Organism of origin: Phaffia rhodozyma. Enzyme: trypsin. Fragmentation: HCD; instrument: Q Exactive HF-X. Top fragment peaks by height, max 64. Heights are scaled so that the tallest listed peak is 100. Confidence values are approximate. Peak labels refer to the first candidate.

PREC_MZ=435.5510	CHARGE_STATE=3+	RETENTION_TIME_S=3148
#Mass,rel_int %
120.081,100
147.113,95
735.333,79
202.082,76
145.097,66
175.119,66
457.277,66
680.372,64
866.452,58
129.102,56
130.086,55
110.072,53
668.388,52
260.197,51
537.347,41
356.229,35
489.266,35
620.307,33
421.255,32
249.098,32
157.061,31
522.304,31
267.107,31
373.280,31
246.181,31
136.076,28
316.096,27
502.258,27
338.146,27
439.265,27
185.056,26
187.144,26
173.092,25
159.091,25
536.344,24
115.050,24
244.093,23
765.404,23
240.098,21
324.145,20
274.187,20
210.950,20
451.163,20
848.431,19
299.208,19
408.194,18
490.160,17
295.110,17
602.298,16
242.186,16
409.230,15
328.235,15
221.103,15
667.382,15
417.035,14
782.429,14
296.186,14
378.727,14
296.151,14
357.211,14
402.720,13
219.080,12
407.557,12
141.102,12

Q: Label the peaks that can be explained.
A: imm(F) = 120.081; a2 = 145.097; y1 = 175.119; y6 = 680.372; y7 = 866.452; imm(H) = 110.072; y3 = 421.255; y4 = 522.304; y8^2 = 502.258; int(AEH) = 338.146; b2 = 173.092; imm(W) = 159.091; y2 = 274.187; y10^2 = 602.298

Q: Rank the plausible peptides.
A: TAEHWGTTFVR (99%)

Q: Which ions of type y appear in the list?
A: y1, y2, y3, y4, y6, y7, y8 and y10.

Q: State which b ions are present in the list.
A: b2.

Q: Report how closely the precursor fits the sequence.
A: Error +0.2 ppm vs. calculated m/z 435.5509.

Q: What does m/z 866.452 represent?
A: Peak m/z 866.452 -> y7: the last 7 residues (WGTTFVR), charge 1+.